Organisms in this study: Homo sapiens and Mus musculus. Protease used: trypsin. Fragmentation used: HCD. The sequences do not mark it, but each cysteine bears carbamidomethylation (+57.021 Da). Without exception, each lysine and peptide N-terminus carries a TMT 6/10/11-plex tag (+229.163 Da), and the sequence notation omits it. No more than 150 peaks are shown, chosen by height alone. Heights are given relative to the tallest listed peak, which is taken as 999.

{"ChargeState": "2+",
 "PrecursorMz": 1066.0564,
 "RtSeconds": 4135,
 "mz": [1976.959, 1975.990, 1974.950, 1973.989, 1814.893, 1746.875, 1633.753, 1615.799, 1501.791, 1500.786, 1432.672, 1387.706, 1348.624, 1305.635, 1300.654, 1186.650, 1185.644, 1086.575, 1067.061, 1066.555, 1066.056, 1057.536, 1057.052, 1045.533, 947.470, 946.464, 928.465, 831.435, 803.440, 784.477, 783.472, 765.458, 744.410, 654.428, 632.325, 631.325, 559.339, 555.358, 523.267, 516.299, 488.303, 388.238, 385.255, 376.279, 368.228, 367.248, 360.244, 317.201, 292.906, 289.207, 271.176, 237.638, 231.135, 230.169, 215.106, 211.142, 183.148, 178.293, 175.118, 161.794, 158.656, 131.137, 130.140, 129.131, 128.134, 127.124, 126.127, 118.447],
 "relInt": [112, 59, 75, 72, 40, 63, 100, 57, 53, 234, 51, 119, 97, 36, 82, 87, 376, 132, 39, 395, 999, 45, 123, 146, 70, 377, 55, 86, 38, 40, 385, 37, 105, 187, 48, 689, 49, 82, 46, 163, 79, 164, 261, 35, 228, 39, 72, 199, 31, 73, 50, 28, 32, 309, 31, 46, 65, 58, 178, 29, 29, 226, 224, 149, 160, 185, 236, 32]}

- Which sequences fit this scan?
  {"SAQDLSDVSTDEVGIPLR": "firm"}

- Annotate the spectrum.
  175.118 (y1) | 385.255 (y3) | 555.358 (y5) | 654.428 (y6) | 783.472 (y7) | 1086.575 (y10) | 1185.644 (y11) | 1300.654 (y12) | 1387.706 (y13) | 1500.786 (y14) | 1615.799 (y15) | 1814.893 (y17) | 317.201 (b1) | 388.238 (b2) | 516.299 (b3) | 631.325 (b4) | 744.410 (b5) | 831.435 (b6) | 946.464 (b7) | 1045.533 (b8) | 1348.624 (b11) | 1633.753 (b14) | 1746.875 (b15) | 271.176 (y2-NH3) | 368.228 (y3-NH3) | 765.458 (y7-H2O) | 928.465 (b7-H2O) | 289.207 (a1) | 360.244 (a2) | 488.303 (a3) | 803.440 (a6) | 1057.052 (parent-H2O^2) | 1057.536 (parent-NH3^2) | 1066.056 (parent^2) | 183.148 (int(IP-CO)) | 211.142 (int(IP)) | 230.169 (intact tag) | 126.127 (tag reporter) | 127.124 (tag reporter) | 128.134 (tag reporter) | 129.131 (tag reporter) | 130.140 (tag reporter) | 131.137 (tag reporter) | 632.325 (b4 M+1) | 784.477 (y7 M+1) | 947.470 (b7 M+1) | 1066.555 (parent^2 M+1) | 1067.061 (parent^2 M+2) | 1186.650 (y11 M+1) | 1501.791 (y14 M+1)

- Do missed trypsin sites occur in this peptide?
  No, none.